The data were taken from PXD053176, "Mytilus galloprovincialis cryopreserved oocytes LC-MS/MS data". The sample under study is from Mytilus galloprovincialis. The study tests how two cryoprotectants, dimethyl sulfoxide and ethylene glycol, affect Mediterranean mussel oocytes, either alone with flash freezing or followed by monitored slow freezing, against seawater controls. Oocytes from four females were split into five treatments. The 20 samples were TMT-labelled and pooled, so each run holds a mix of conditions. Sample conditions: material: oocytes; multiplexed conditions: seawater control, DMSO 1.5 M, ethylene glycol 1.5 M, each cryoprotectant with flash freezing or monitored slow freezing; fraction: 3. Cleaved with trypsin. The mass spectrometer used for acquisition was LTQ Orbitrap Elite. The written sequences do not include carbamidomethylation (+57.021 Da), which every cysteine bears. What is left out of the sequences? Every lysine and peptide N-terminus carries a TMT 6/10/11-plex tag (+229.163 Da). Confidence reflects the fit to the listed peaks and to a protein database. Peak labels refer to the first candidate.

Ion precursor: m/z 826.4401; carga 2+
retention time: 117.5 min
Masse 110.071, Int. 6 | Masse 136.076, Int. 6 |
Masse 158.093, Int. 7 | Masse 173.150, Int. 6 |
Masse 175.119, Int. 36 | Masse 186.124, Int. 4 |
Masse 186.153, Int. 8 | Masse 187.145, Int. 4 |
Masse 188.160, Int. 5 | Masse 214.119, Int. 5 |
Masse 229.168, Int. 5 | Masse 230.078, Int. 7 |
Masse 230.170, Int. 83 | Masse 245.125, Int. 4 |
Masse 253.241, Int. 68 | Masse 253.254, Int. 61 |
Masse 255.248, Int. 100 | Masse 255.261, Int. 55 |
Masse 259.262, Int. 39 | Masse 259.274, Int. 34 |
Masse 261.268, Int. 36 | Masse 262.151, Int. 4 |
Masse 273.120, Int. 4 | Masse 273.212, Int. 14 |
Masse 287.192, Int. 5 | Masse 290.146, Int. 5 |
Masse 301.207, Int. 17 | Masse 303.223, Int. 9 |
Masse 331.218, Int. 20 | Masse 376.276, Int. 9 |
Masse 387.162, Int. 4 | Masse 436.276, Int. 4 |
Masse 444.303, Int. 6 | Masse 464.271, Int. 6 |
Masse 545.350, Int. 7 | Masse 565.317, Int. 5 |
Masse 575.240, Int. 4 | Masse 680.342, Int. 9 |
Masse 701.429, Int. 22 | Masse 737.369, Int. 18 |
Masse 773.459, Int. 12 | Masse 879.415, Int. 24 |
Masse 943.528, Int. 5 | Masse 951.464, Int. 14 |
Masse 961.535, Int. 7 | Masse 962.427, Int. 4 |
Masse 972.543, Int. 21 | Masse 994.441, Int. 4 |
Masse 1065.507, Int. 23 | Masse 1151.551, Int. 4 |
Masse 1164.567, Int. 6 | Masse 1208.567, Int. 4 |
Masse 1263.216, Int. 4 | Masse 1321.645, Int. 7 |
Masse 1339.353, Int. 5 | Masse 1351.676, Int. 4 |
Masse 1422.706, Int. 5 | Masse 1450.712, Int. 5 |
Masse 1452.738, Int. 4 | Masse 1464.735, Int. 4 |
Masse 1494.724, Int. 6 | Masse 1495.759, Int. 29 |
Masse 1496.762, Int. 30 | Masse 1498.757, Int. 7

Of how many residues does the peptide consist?
Residue count: 13.

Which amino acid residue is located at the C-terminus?
That is arginine (R).

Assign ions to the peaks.
175.119	y1 +R
290.146	y2 +D
879.415	y8
994.441	y9 +D
1208.567	y11 +TL
331.218	b1 +T
444.303	b2 +I
545.350	b3 +T
773.459	b5 +LD
961.535	b7 +TS
158.093	y1-NH3
273.120	y2-NH3
387.162	y3-NH3
575.240	y5-NH3
943.528	b7-H2O
303.223	a1
230.170	tag ion

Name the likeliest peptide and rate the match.
TITLDTSVSTNDR, probability 99%

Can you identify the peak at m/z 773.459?
The signal at m/z 773.459 corresponds to b5, namely the first 5 residues (TITLD), charge 1+.